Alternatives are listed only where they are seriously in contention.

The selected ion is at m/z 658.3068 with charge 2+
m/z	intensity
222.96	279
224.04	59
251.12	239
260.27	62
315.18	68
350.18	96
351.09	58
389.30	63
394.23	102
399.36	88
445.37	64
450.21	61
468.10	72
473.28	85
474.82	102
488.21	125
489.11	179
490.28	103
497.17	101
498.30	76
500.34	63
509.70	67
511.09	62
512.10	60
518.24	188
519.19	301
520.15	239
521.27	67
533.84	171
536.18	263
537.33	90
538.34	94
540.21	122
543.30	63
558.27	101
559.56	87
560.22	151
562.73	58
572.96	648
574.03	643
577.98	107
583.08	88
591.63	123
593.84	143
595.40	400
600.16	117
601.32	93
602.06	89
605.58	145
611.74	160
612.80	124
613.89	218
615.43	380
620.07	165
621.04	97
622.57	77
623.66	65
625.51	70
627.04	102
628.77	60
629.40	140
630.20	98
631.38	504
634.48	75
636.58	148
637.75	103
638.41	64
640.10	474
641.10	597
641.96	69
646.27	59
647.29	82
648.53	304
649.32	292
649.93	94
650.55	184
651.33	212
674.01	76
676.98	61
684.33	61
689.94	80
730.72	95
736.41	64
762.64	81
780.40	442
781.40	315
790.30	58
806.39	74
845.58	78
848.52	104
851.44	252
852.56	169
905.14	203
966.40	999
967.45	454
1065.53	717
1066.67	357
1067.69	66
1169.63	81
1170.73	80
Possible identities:
  SYVDAEDFELK	high, 99%
PTMs: none
Molecular formula: C59H86N12O22
Precursor mass error: +0.8 ppm
Intensity explained: 28%
Backbone bonds with an ion: 8 of 10
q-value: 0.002
Stretches of unproven order: S1-Y2, D7-F8
Peaks accounted for: 260.27 = y2+, 389.30 = y3+, 651.33 = y5+, 780.40 = y6+, 851.44 = y7+, 966.40 = y8+, 1065.53 = y9+, 251.12 = b2+, 350.18 = b3+, 1169.63 = b10+, 518.24 = b5-H2O+, 647.29 = b6-H2O+, 536.18 = b5+ or y4+, 852.56 = y7+ 13C, 967.45 = y8+ 13C, 1066.67 = y9+ 13C

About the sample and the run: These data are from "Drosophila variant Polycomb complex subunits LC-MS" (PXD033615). Recorded for this sample: organism: Drosophila melanogaster; material: embryo nuclear extract; time: 12 to 24 h embryos; treatment: bait Pcl; genotype: BioTAP-tagged transgenic line; method: BioTAP-XL affinity purification. Cleavage enzyme: trypsin. Fragmentation by CID. Fragment m/z values are accurate only to about 0.5.